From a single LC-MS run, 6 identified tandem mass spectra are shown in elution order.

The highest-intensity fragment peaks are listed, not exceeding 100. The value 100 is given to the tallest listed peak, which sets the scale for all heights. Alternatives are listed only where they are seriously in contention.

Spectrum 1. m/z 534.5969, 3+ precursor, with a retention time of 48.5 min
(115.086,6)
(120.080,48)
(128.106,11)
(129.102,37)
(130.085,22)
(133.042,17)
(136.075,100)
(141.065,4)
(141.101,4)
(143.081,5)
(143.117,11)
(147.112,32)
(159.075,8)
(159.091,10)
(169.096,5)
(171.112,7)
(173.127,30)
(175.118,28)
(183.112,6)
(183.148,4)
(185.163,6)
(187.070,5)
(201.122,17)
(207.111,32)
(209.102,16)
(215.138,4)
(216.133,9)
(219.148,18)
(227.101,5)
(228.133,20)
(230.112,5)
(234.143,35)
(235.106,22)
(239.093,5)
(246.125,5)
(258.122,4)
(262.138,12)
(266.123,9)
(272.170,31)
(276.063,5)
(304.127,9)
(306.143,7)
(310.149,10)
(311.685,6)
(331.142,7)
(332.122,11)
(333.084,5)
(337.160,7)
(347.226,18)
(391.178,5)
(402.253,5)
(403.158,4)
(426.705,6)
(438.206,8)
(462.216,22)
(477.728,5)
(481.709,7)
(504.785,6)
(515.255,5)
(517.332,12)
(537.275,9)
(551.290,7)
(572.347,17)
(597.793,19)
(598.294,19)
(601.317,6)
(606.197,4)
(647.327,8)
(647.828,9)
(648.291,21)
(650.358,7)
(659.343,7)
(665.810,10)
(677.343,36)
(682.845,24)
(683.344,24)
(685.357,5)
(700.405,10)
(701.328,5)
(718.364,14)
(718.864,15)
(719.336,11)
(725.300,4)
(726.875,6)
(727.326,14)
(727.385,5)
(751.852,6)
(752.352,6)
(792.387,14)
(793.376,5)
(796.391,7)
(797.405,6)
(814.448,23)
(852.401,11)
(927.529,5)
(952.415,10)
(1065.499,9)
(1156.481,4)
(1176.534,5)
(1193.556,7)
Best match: VTAHQLC[Carbamidomethyl]DC[Carbamidomethyl]GIISK
Posterior probability: 99%
Runners-up: none
Calculated monoisotopic mass: 1600.7701 Da | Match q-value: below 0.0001 | Protein: Desmoplakin (DSP, A0A671Y523) | Measured neutral mass: 1600.769 Da
Peak labels: 129.102: y1-H2O+, 130.085: y1-NH3+, 133.042: immonium C(cam), 147.112: y1+, 173.127: a2+, 183.112: b2-H2O+, 201.122: b2+, 216.133: y2-H2O+, 234.143: y2+, 310.149: TAH internal, 331.142: C[Carbamidomethyl]GI internal, 333.084: DC[Carbamidomethyl]G internal, 337.160: AHQ internal, 347.226: y3+, 438.206: TAHQ internal, 517.332: y5+, 537.275: b5+, 650.358: b6+, 665.810: y11++, 701.328: y12++, 719.336: b13-H2O++, 751.852: y13++, 752.352: y13++ isotope, 792.387: y7+, 952.415: y8+, 1065.499: y9+, 1176.534: y10-NH3+, 1193.556: y10+

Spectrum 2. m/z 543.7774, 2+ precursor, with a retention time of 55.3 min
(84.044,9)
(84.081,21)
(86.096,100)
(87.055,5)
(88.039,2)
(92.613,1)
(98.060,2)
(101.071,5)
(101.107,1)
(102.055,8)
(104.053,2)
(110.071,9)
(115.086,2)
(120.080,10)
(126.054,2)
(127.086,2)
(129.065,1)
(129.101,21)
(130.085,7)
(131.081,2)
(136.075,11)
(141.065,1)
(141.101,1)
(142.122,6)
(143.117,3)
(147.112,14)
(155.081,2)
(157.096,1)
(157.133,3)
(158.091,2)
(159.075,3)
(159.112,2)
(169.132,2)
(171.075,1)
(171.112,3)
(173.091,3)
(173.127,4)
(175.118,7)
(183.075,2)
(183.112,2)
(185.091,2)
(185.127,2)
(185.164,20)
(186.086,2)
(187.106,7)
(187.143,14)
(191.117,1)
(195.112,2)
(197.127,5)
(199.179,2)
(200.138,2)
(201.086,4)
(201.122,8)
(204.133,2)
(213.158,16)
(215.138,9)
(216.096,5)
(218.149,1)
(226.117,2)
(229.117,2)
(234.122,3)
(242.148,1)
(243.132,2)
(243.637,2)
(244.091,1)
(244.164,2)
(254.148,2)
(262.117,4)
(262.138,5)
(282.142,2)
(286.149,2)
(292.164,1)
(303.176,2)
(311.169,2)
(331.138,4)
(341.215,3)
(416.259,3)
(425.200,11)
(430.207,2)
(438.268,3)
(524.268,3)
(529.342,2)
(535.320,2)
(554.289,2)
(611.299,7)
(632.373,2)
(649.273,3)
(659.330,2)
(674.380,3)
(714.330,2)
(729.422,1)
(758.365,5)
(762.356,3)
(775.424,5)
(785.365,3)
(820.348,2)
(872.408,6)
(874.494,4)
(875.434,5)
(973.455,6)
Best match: ITNFSVYDK
Posterior probability: 99%
Runners-up: none
Calculated monoisotopic mass: 1085.5393 Da | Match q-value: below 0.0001 | Protein: DNA (cytosine-5)-methyltransferase (DNMT1, A0A671WWL9) | Measured neutral mass: 1085.540 Da
Peak labels: 84.081: immonium K-NH3, 86.096: immonium L/I, 87.055: immonium N, 88.039: immonium D, 101.107: immonium K, 120.080: immonium F, 129.101: y1-H2O+, 130.085: y1-NH3+, 136.075: immonium Y, 147.112: y1+, 159.112: SV-CO internal, 187.106: SV internal, 187.143: a2+, 197.127: b2-H2O+, 215.138: b2+, 216.096: TN internal, 234.122: NF-CO internal, 262.117: NF internal, 262.138: y2+, 311.169: b3-H2O+, 425.200: y3+, 524.268: y4+, 611.299: y5+, 758.365: y6+, 872.408: y7+, 973.455: y8+

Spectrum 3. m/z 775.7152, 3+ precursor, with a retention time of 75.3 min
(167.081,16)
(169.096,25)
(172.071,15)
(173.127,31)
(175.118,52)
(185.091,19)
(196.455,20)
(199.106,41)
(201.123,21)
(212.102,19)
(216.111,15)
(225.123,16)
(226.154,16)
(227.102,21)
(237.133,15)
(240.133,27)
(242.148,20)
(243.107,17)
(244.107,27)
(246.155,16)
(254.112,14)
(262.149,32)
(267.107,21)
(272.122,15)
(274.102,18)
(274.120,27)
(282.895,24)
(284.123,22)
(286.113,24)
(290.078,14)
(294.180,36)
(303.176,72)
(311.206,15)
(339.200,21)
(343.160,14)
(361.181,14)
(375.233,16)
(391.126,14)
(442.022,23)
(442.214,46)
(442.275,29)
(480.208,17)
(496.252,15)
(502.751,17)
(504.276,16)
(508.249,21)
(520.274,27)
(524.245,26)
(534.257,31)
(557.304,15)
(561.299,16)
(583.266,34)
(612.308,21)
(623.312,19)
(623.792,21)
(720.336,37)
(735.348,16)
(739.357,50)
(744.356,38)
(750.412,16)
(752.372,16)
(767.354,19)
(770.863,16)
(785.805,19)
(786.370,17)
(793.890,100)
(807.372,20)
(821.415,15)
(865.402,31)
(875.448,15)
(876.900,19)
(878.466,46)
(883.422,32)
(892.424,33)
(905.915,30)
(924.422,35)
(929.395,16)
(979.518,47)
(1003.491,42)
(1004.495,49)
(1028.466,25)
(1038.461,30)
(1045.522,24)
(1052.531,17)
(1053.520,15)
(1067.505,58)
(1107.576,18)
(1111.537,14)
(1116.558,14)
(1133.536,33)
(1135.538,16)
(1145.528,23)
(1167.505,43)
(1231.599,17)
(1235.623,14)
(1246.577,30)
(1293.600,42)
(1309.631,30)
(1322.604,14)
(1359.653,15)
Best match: EEPAAVAAPPVPEPSPSSPPDQR
Posterior probability: 90%
Runners-up: none
Calculated monoisotopic mass: 2324.1285 Da | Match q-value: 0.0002 | Protein: Jupiter microtubule associated homolog 2 (JPT2, A0A671VQQ8) | Measured neutral mass: 2324.124 Da
Peak labels: 175.118: y1+, 240.133: PAA internal, 242.148: AAV internal, 254.112: SPS-H2O internal, 272.122: SPS internal, 294.180: PPV internal, 303.176: y2+, 339.200: PAAV internal, 442.214: y8++, 480.208: b5-H2O+, 520.274: PPVPE internal, 534.257: y10++, 612.308: y5+, 739.357: b8+, 786.370: y7+, 793.890: y15++, 883.422: y8+, 1067.505: y10+, 1293.600: y12+

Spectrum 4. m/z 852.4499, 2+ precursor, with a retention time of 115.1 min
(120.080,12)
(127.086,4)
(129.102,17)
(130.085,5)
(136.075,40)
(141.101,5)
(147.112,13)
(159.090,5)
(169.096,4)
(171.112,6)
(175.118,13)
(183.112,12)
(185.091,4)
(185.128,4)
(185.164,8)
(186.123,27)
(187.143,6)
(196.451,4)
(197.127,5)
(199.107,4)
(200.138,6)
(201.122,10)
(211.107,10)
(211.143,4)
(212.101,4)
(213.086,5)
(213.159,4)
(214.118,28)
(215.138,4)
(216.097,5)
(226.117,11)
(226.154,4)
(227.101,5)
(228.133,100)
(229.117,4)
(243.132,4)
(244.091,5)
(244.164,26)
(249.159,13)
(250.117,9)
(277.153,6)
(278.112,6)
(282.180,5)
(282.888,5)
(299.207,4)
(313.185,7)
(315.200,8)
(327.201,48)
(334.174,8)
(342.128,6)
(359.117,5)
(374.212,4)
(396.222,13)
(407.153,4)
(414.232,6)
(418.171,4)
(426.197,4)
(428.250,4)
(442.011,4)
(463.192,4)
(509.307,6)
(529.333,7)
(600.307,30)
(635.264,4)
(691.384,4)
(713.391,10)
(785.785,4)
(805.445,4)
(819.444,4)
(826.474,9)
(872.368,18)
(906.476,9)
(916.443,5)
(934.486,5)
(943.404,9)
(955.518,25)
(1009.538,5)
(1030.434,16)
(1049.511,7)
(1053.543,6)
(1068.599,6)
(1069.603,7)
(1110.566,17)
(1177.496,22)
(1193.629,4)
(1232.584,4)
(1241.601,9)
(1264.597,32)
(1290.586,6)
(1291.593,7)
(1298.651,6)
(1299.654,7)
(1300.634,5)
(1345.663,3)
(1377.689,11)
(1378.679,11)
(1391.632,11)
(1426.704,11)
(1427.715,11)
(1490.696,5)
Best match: LNVISQDEFETLAPK
Posterior probability: 99%
Runners-up: none
Calculated monoisotopic mass: 1702.8778 Da | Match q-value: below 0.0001 | Protein: La ribonucleoprotein 1B (larp1b, A0A671XEP1) | Measured neutral mass: 1702.885 Da
Peak labels: 120.080: immonium F, 129.102: y1-H2O+, 130.085: y1-NH3+, 147.112: y1+, 200.138: a2+, 211.107: b2-NH3+, 226.154: y2-H2O+, 228.133: b2+, 244.164: y2+, 282.180: LAP internal, 299.207: a3+, 315.200: y3+, 327.201: b3+, 414.232: NVIS internal, 428.250: VISQ internal, 509.307: b5-H2O+, 529.333: y5+, 805.445: y7+, 934.486: y8+, 1049.511: y9+, 1264.597: y11+, 1377.689: y12+
Probable co-eluting peptide: IYGADDIELLPEAQR (2+), giving 175.118: y1+, 277.153: b2+, 334.174: b3+, 374.212: y3+, 600.307: y5+, 635.264: b6+, 713.391: y6+, 826.474: y7+, 955.518: y8+, 1068.599: y9+, 1298.651: y11+, 1426.704: y13+

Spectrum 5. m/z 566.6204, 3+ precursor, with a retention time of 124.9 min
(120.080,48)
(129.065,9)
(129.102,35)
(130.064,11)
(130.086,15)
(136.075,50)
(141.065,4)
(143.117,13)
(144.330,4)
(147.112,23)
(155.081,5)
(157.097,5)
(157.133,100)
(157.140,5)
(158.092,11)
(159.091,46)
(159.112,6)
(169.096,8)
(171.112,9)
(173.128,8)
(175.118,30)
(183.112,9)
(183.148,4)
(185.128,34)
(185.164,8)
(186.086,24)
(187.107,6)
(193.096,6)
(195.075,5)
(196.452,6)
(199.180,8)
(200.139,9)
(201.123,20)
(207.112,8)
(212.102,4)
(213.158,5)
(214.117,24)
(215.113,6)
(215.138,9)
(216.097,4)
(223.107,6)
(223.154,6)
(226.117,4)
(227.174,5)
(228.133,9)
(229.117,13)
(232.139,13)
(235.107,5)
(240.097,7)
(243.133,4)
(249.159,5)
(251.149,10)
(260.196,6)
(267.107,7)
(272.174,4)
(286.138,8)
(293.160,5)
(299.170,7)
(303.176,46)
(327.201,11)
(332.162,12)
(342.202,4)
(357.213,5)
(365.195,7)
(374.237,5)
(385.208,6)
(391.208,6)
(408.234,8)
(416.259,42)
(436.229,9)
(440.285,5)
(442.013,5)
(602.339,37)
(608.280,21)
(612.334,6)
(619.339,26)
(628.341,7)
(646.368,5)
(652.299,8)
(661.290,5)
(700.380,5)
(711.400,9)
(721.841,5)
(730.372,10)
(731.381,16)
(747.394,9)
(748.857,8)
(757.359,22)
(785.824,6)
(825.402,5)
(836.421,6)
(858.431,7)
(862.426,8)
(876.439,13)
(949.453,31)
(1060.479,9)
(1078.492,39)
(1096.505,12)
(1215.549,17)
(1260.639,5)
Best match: ALANLHESMEWLAGR
Posterior probability: 99%
Runners-up: none
Calculated monoisotopic mass: 1696.8355 Da | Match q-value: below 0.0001 | Protein: Exocyst complex component Sec8 (EXOC4, A0A671Z1S1) | Measured neutral mass: 1696.839 Da
Peak labels: 129.065: AG internal, 157.133: a2+, 158.092: y1-NH3+, 159.091: immonium W, 175.118: y1+, 185.128: b2+, 186.086: AN internal, 200.139: NL-CO internal, 215.113: y2-NH3+, 223.154: LH-CO internal, 228.133: NL internal, 232.139: y2+, 251.149: LH internal, 267.107: HE internal, 293.160: y5-NH3++, 299.170: LAN internal, 303.176: y3+, 416.259: y4+, 436.229: ANLH internal, 602.339: y5+, 608.280: y10++, 721.841: y12++, 731.381: y6+, 757.359: y13++, 836.421: b8+, 862.426: y7+, 949.453: y8+, 1060.479: y9-H2O+, 1078.492: y9+, 1096.505: b10+, 1215.549: y10+
Probable co-eluting peptide: VNIIGDVIEQGSTNLK (3+), giving 147.112: y1+, 214.117: b2+, 260.196: y2+, 327.201: b3+, 374.237: y3+, 440.285: b4+, 612.334: b6+, 619.339: y6+, 711.400: b7+, 747.394: y7+, 876.439: y8+, 1260.639: y12+

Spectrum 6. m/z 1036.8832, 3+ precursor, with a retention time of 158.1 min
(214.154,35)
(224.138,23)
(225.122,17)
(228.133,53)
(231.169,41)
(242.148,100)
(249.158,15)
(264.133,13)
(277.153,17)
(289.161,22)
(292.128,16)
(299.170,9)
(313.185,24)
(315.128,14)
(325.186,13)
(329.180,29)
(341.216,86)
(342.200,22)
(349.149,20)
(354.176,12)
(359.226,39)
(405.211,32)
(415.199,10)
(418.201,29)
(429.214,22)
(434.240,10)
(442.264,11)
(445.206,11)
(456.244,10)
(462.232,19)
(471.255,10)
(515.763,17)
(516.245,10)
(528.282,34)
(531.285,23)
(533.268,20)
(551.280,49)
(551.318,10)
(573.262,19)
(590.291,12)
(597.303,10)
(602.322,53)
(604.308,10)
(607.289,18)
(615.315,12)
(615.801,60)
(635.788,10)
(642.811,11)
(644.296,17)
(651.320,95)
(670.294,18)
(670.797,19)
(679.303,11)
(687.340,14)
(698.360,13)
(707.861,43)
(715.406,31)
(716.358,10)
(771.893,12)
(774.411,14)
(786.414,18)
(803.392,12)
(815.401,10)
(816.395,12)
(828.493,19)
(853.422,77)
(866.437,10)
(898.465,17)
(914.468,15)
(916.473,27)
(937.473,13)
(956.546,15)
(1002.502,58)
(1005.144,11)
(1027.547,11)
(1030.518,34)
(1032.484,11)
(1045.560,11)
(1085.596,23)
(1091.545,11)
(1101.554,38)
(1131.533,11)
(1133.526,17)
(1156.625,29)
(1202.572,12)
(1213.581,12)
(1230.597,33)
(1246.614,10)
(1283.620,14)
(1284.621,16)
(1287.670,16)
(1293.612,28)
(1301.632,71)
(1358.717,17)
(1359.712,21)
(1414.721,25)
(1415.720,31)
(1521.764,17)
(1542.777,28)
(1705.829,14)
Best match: VPSMLSTSLNAEALQYLQGYLQAATVQLV
Posterior probability: 90%
Runners-up: PVSMLSTSLNAEALQYLQGYLQAATVQLV [5%]
Calculated monoisotopic mass: 3107.6213 Da | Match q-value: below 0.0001 | Protein: Exportin-2 (CSE1L, A0A671U0K0) | Measured neutral mass: 3107.628 Da
Peak labels under the best match: 231.169: y2+, 299.170: LNA internal, 313.185: ALQ internal, 315.128: NAE internal, 329.180: TVQ internal, 341.216: y3-H2O+, 342.200: y3-NH3+, 349.149: QGY internal, 359.226: y3+, 405.211: LQY internal, 415.199: b4+, 429.214: PSML internal, 442.264: TVQL internal, 462.232: YLQG internal, 516.245: PSMLS internal, 528.282: b5+, 533.268: QYLQ internal, 597.303: b6-H2O+, 615.315: b6+, 716.358: b7+, 803.392: b8+, 898.465: b9-H2O+, 916.473: b9+, 1030.518: b10+, 1101.554: b11+, 1213.581: b12-NH3+, 1230.597: b12+, 1283.620: b13-H2O+, 1284.621: b13-H2O+ isotope, 1301.632: b13+, 1414.721: b14+, 1415.720: b14+ isotope, 1542.777: b15+, 1705.829: b16+

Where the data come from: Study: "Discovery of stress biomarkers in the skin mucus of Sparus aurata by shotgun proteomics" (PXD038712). Organism(s): Sparus aurata. Experimental condition: material: skin mucus; treatment: repeated net-handling. Protein digestion was performed with trypsin. Acquired on Q Exactive.